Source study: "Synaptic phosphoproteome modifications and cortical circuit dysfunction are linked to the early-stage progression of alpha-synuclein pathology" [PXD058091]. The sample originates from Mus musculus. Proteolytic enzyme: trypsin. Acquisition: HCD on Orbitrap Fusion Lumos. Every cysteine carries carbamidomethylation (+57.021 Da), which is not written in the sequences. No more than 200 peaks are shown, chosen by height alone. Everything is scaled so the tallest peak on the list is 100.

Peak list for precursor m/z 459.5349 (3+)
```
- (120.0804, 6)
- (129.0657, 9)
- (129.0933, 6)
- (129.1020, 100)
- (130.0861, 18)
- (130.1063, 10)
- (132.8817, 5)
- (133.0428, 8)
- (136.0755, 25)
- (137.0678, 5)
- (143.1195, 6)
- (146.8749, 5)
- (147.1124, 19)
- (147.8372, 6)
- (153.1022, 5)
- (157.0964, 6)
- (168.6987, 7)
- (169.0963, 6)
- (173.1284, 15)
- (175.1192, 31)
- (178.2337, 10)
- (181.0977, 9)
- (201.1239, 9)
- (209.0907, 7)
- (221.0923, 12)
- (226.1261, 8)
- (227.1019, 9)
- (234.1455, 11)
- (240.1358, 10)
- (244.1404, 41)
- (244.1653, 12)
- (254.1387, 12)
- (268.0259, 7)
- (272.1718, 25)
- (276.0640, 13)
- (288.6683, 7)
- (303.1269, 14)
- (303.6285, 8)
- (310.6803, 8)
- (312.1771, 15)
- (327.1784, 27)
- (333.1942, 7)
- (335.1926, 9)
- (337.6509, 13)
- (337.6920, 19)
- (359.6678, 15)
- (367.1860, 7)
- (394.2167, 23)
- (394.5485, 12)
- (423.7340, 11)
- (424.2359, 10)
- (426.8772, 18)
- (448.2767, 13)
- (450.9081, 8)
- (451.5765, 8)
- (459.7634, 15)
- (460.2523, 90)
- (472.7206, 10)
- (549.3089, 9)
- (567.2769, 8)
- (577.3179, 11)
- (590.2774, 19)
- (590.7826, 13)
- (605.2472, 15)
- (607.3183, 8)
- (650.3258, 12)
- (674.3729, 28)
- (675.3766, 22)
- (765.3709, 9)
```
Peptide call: RST[Phospho]PT[Phospho]PELTSK (prob. 0.90); RS[Phospho]TPT[Phospho]PELTSK (prob. 0.10)
Modified residues: phosphorylation on T3 and phosphorylation on T5
Calculated monoisotopic mass: 1375.5786 Da
Mass error: +3.1 ppm
Protein: SH3-containing GRB2-like protein 3-interacting protein 1 (Sgip1, Q8VD37)
Precursor neutral mass: 1375.583 Da
Residues the ladder does not order: R1-S2, T3-T5
Peaks accounted for, taking the likeliest candidate: 129.1020 -> y1-H2O, 130.0861 -> y1-NH3, 130.1063 -> y1-H2O 13C, 147.1124 -> y1, 226.1261 -> b2-H2O, 234.1455 -> y2, 244.1404 -> b2, 303.1269 -> b5-H3PO4++, 303.6285 -> b5-H3PO4++ 13C, 327.1784 -> b3-H3PO4, 335.1926 -> y3, 337.6920 -> y6++, 426.8772 -> parent-H3PO4+++, 448.2767 -> y4, 472.7206 -> b8-H3PO4++, 577.3179 -> y5, 605.2472 -> b5-H3PO4, 674.3729 -> y6, 675.3766 -> y6 13C